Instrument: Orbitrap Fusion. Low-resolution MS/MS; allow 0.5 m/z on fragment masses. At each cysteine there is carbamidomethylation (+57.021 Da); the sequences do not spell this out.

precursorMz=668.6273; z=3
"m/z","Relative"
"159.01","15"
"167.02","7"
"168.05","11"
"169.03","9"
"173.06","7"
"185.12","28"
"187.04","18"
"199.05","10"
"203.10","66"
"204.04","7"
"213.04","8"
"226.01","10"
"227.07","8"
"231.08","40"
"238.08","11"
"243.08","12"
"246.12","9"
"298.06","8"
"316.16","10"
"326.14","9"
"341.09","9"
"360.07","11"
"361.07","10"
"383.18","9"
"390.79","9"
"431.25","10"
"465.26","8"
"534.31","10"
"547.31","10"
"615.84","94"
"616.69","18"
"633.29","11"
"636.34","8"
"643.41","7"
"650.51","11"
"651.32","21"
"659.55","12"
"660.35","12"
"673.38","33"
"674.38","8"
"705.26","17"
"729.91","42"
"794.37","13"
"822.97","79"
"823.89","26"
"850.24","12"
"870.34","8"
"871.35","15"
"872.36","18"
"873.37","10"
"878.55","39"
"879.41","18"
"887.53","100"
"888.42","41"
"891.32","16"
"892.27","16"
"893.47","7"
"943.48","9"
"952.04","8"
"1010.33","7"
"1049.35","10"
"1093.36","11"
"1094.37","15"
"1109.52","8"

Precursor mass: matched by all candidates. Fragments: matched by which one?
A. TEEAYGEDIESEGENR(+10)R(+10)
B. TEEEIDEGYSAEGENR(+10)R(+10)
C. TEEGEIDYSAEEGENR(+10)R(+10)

Answer: C
The b and y ion matches total 13 for A, 11 for B and 17 for C.

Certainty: 99%
Explained peaks: 887.53 = y15++ | 615.84 = y10++ | 822.97 = y14++ | 203.10 = a2 | 729.91 = y12++ | 231.08 = b2 | 878.55 = y15-H2O++ | 673.38 = y11++ | 185.12 = y1 | 651.32 = y5 | 891.32 = y7-H2O | 794.37 = y13++ | 168.05 = y1-NH3 | 633.29 = y5-H2O | 360.07 = b3 | 534.31 = y9++ | 390.79 = y6++ | 326.14 = y5++ | 465.26 = y3 | 213.04 = b2-H2O | 952.04 = y16++ | 167.02 = y1-H2O